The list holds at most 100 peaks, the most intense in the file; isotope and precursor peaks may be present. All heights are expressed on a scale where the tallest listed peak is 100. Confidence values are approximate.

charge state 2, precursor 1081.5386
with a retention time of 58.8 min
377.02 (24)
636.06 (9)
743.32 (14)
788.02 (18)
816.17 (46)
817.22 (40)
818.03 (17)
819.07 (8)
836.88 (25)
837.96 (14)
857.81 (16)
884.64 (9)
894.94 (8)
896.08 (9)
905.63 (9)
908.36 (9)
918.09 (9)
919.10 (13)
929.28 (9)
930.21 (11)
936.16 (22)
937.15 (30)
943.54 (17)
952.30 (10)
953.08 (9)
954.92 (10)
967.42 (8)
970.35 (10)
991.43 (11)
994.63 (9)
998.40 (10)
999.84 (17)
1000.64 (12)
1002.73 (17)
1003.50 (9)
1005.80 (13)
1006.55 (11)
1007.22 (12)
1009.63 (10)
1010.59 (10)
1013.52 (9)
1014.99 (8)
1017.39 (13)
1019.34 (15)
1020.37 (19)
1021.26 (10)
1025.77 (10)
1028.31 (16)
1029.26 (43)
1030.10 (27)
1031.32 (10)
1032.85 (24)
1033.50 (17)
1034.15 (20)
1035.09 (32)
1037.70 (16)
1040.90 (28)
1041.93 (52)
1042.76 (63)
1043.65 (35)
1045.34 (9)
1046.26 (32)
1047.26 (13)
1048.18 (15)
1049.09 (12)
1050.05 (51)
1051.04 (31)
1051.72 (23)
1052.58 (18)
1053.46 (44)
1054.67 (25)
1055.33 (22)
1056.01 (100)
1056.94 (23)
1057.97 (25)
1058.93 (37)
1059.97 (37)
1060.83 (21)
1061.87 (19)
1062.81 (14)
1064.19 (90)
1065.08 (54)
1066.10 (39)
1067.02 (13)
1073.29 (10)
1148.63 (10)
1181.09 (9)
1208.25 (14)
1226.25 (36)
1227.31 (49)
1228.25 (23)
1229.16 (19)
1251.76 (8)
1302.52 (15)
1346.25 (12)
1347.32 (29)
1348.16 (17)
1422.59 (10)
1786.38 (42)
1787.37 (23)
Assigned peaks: 1058.93 y9, 1033.50 b9, 943.54 y17(2+)
Top candidate: YLQETSDVPAELPTKLPNM[+15.9949]
Conf.: confident, 98%
PTMs: oxidation on M19 | Formula: C95H152N22O33S | Calculated monoisotopic mass: 2161.0613 Da | Error: +0.6 ppm | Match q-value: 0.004 | Residues the ladder does not order: Y1-L2, Q3-P9, E11-M19

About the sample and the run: Proteolytic enzyme: trypsin. The technique used to fragment the peptides was CID. The fragment scans are low resolution (about ±0.5 m/z).